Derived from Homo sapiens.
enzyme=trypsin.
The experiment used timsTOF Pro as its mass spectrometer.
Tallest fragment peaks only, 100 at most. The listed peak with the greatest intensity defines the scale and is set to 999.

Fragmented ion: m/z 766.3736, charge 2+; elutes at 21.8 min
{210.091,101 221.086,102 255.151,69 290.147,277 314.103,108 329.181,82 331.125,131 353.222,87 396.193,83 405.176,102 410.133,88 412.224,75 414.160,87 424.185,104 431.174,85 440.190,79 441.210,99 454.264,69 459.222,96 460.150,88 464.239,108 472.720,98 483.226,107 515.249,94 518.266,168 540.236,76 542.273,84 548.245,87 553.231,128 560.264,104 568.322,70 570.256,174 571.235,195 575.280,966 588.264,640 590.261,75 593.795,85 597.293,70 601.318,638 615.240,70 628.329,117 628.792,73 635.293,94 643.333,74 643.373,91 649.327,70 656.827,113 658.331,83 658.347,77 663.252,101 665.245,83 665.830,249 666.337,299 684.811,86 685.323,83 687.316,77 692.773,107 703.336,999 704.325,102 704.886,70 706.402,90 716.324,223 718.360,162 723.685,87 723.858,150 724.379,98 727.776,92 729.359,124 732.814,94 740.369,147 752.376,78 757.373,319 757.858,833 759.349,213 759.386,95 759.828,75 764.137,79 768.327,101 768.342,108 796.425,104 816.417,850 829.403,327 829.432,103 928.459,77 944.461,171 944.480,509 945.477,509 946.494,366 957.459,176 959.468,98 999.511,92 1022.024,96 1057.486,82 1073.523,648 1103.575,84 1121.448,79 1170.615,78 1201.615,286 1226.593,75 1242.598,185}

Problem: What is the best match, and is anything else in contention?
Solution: SNEKEQLQGLN[Deamidated]DR (prob. 0.99)

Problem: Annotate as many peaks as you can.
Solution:
y2: 290.147
b3-NH3: 314.103
b3: 331.125
y3: 405.176
b4-H2O: 441.210
b4: 459.222
y8-NH3²⁺: 464.239
int EKEQ: 515.249
y4: 518.266
a5: 560.264
b5-H2O: 570.256
b5-NH3: 571.235
y5: 575.280
b5: 588.264
y10²⁺: 601.318
y11-H2O²⁺: 656.827
y11²⁺: 665.830
y11²⁺ 13C: 666.337
y6-H2O: 685.323
y6: 703.336
b6: 716.324
prec-H2O²⁺: 757.373
prec-NH3²⁺: 757.858
y7: 816.417
b7: 829.403
y8: 944.480
y8 13C: 945.477
b8: 957.459
y9: 1073.523
y10: 1201.615
b11: 1242.598

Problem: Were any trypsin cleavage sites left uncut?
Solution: 1 missed, following K4.